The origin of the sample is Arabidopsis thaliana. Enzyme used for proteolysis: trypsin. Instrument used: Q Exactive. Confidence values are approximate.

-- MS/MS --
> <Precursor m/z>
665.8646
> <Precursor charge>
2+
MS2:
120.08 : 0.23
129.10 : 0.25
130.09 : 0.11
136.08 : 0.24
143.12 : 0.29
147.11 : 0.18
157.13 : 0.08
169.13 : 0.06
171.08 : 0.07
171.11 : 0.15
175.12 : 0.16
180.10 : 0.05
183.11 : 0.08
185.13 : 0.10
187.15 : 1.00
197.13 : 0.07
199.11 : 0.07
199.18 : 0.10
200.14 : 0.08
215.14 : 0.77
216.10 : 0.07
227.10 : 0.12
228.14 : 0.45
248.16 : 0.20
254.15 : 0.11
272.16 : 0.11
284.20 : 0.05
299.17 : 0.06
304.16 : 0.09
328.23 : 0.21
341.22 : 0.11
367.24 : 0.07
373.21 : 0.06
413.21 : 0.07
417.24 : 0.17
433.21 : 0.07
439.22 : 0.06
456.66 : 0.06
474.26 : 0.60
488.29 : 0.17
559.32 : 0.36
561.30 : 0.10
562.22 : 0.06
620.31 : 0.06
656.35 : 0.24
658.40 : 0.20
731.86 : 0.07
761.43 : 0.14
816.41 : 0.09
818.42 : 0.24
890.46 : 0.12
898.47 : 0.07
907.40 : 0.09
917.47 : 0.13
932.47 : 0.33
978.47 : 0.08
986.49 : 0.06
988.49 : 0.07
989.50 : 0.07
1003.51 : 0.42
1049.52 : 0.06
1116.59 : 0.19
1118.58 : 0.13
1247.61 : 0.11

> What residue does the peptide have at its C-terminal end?
It is lysine (K).

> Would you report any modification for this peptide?
Yes, report carbamidomethylation on C6.

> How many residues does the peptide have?
Length: 13 residues.

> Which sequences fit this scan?
TLLANC(cam)VAAGNVK, probability 0.99

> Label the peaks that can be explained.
{"147.11": "y1", "417.24": "y4", "488.29": "y5", "559.32": "y6", "658.40": "y7", "818.42": "y8", "932.47": "y9", "1003.51": "y10", "1116.59": "y11", "215.14": "b2", "328.23": "b3", "129.10": "y1-H2O", "130.09": "y1-NH3", "986.49": "y10-NH3", "197.13": "b2-H2O", "187.15": "a2", "143.12": "int. VA-CO", "157.13": "int. LA-CO", "171.11": "int. VA", "185.13": "int. LA", "299.17": "int. LAN"}